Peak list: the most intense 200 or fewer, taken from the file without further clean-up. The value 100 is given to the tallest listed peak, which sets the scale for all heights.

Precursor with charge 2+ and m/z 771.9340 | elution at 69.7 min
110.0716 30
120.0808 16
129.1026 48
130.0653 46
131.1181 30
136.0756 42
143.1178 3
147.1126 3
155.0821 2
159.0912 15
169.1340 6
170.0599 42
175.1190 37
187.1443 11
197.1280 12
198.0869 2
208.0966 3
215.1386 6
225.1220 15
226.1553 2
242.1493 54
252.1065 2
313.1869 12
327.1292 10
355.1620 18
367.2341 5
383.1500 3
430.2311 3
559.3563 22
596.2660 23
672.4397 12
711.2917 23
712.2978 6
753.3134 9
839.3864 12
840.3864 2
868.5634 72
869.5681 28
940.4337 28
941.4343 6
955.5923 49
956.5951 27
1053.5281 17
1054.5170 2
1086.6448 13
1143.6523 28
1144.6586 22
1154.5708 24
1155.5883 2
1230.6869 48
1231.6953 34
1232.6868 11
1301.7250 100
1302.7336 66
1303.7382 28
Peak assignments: 175.1190 (y1); 559.3563 (y5); 672.4397 (y6); 868.5634 (y8); 955.5923 (y9); 1143.6523 (y11); 1230.6869 (y12); 1301.7250 (y13); 242.1493 (b2); 313.1869 (b3); 225.1220 (b2-NH3); 169.1340 (int. PV-CO); 187.1443 (int. LT-CO); 197.1280 (int. PV); 215.1386 (int. LT); 367.2341 (int. PVIG); 869.5681 (y8 isotope); 956.5951 (y9 isotope); 1144.6586 (y11 isotope); 1231.6953 (y12 isotope); 1302.7336 (y13 isotope); 1303.7382 (y13 2nd isotope)
Interpretation: IQASGMSPVIGILTR (near certain, 99%)
PTMs: none | Molecular formula: C67H119N19O20S | Theoretical neutral mass: 1541.8599 Da | Share of listed intensity explained: 58% | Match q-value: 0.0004 | Stretches of unproven order: I1-Q2, G5-M6, P8-V9, G11-T14

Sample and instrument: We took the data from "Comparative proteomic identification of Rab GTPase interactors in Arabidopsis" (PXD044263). The sample derives from Arabidopsis thaliana. Sample details: strain: Col-0; material: roots; treatment: naphthyl acetic acid; dose: 5 µM; time: 3 days after treatment (17 days growth); medium: 0.3x Murashige and Skoog, 1% sucrose, liquid; extract: anti-GFP co-immunoprecipitation of crosslinked microsomes. The digesting enzyme was trypsin. Instrument of acquisition: Q Exactive.